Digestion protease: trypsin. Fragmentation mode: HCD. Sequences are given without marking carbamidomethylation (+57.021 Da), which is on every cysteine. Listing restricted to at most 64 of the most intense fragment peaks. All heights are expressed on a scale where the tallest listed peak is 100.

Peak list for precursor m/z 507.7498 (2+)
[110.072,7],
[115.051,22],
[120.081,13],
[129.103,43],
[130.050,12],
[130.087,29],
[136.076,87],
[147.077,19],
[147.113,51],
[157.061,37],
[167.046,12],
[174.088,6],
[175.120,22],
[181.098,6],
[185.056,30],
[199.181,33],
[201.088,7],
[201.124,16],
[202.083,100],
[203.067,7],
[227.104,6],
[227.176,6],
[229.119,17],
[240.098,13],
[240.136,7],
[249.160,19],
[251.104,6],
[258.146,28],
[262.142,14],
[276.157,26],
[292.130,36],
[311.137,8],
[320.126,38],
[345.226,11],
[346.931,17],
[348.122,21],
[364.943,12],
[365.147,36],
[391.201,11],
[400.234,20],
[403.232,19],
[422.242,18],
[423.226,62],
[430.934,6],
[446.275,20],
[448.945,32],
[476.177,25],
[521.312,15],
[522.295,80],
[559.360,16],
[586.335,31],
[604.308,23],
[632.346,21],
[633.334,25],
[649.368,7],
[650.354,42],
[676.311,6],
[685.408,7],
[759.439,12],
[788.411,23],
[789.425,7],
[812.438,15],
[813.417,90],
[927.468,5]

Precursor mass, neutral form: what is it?
It is 1013.485 Da, since (m/z − 1.00728) × 2 gives that value.

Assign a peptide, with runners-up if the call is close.
SNYQVFQ(deam)K, almost certain

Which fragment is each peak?
120.081 -> imm. F; 129.103 -> y1-H2O; 130.087 -> y1-NH3; 136.076 -> imm. Y; 147.113 -> y1; 174.088 -> a2; 185.056 -> b2-NH3; 202.083 -> b2; 258.146 -> y2-H2O; 276.157 -> y2; 292.130 -> internal YQ; 348.122 -> b3-NH3; 365.147 -> b3; 391.201 -> internal YQV; 423.226 -> y3; 476.177 -> b4-NH3; 522.295 -> y4; 650.354 -> y5; 813.417 -> y6; 927.468 -> y7

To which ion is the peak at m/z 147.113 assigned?
The annotation at m/z 147.113 is y1, which stands for the last residue (K), charge 1+.

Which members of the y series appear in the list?
y1, y2, y3, y4, y5, y6 and y7.